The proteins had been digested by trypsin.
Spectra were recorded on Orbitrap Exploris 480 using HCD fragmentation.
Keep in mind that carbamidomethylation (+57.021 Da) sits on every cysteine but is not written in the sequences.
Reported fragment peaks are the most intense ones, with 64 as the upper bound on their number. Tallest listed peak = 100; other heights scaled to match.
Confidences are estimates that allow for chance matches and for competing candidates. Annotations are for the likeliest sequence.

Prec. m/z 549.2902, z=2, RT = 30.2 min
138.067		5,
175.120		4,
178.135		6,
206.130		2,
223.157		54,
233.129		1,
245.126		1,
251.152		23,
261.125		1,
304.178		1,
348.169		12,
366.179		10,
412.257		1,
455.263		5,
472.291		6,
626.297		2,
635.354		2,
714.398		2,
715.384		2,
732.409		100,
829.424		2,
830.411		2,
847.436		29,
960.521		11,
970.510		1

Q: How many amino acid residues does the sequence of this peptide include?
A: 9 amino acid residues.

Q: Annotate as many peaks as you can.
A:
  175.120 y1 +R
  472.291 y4 +PLS
  635.354 y5 +Y
  732.409 y6 +P
  847.436 y7 +D
  960.521 y8 +I
  251.152 b2 +HI
  366.179 b3 +D
  626.297 b5 +PY
  245.126 y2-NH3
  455.263 y4-NH3
  714.398 y6-H2O
  715.384 y6-NH3
  829.424 y7-H2O
  830.411 y7-NH3
  348.169 b3-H2O
  223.157 a2
  233.129 int(PY-CO)
  261.125 int(PY)

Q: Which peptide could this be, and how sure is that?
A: HIDPYPLSR
Confidence in the match: 0.99
Also possible: none found

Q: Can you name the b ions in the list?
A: b2, b3 and b5.

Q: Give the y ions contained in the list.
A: y1, y4, y5, y6, y7 and y8.